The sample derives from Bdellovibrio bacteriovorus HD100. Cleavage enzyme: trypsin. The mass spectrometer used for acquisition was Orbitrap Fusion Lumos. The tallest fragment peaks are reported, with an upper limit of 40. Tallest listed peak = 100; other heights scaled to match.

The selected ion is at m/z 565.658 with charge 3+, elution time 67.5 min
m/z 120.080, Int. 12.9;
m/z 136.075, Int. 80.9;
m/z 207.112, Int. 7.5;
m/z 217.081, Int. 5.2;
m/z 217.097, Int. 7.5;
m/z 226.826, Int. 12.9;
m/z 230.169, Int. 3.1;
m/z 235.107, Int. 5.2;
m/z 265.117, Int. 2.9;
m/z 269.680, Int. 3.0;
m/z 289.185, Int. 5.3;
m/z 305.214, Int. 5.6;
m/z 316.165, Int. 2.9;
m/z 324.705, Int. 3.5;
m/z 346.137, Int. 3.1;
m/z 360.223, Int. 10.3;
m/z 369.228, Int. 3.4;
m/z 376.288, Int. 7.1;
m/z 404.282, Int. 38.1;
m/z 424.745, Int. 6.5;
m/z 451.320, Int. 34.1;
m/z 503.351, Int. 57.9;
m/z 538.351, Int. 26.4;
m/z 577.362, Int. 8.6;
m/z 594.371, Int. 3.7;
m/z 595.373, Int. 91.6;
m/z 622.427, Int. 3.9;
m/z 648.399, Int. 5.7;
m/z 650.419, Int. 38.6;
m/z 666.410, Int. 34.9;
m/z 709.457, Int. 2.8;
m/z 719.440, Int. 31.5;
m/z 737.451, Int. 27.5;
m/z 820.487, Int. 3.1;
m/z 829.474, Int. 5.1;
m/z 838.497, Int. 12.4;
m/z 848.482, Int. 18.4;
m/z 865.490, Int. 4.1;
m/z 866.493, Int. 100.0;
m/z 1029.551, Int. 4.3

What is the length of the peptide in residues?
10 residues in total.

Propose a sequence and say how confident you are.
(tmtpro)-VVFSEYAGSK(tmtpro)
Confidence: 99%
Also possible: n/a

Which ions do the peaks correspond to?
y1 451.32, y2 538.35, y2++ 269.68, y3 595.37, y4 666.41, y5 829.47, b1 404.28, b2 503.35, b3 650.42, b4 737.45, b5 866.49, b6 1029.55, y3-H2O 577.36, y3-H2O++ 289.19, y4-H2O 648.40, y4-H2O++ 324.71, b4-H2O 719.44, b5-H2O 848.48, a1 376.29, a3 622.43, a4 709.46, a5 838.50, int(FS-CO) 207.11, int(SE) 217.08, int(FS-H2O) 217.10, int(FS) 235.11, immonium F 120.08, immonium Y 136.08, whole tag 305.21

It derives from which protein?
Co-chaperonin GroES (groES, Q6MI28), residues 193 to 202.

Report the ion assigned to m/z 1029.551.
You are looking at b6 at m/z 1029.551, which corresponds to the first 6 residues (VVFSEY), charge 1+.

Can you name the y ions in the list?
y1, y2, y3, y4 and y5.

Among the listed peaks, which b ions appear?
b1, b2, b3, b4, b5 and b6.